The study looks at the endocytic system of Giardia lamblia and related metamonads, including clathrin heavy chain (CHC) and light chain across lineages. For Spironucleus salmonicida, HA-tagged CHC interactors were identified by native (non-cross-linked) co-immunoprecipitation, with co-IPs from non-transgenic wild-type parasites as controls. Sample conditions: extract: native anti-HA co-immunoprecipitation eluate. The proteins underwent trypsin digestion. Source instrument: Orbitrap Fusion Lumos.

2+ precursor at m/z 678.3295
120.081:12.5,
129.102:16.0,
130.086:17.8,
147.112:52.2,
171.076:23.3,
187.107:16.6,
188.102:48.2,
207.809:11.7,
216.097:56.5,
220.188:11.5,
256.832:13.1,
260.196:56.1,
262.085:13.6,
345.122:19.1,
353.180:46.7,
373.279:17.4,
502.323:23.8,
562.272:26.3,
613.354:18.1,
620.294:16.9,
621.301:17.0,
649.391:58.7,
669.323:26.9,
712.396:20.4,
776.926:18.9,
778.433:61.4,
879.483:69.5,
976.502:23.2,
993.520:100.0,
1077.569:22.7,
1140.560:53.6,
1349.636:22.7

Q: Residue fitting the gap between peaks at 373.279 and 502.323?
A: Gap 129.044: glutamate (E), residue mass 129.043.

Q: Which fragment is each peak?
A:
147.112 → y1 +K
260.196 → y2 +I
373.279 → y3 +L
502.323 → y4 +E
649.391 → y5 +F
778.433 → y6 +E
879.483 → y7 +T
993.520 → y8 +N
1140.560 → y9 +M(ox)
621.301 → y10++ +T
216.097 → b2 +NT
129.102 → y1-H2O
130.086 → y1-NH3
976.502 → y8-NH3
562.272 → y9-NH3++
345.122 → b3-H2O
188.102 → a2
669.323 → p-H2O++
262.085 → int(M(ox)N)
120.081 → imm. F

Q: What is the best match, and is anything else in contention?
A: NTM(ox)NTEFELIK
Posterior probability: 0.99
Also possible: none close

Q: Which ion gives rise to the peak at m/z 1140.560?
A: You are looking at y9 at m/z 1140.560, which corresponds to the last 9 residues (MNTEFELIK), charge 1+.

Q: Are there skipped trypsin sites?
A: Missed cleavages: none.

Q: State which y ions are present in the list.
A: y1, y2, y3, y4, y5, y6, y7, y8, y9 and y10.

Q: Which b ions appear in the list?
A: b2.